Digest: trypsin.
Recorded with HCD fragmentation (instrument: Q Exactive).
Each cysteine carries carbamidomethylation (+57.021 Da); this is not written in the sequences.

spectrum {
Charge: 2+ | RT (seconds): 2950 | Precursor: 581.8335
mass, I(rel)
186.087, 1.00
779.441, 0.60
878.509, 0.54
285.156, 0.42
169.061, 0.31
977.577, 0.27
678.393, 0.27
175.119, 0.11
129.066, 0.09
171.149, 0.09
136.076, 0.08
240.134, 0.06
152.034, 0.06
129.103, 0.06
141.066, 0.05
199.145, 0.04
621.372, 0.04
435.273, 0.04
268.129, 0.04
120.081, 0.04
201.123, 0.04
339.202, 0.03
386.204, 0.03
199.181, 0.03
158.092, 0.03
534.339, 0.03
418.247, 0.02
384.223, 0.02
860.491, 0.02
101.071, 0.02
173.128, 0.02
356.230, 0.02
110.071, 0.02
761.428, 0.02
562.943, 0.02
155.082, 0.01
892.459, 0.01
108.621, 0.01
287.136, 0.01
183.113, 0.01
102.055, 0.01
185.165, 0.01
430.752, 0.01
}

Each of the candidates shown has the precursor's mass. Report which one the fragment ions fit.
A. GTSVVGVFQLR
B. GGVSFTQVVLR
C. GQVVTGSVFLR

GQVVTGSVFLR, labeled C. Counting the matched b and y ions gives 1 for A, 1 for B and 11 for C.

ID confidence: 0.99
Fragment assignments:
101.071 → imm(Q)
120.081 → imm(F)
158.092 → a2
169.061 → b2-NH3
171.149 → int. VV-CO
173.128 → int. VT-CO
175.119 → y1
183.113 → int. VT-H2O
186.087 → b2
199.145 → int. VV
201.123 → int. VT
268.129 → b3-NH3
285.156 → b3
356.230 → a4
384.223 → b4
418.247 → y3-NH3
430.752 → y8-H2O^2+
435.273 → y3
534.339 → y4
621.372 → y5
678.393 → y6
761.428 → y7-H2O
779.441 → y7
860.491 → y8-H2O
878.509 → y8
977.577 → y9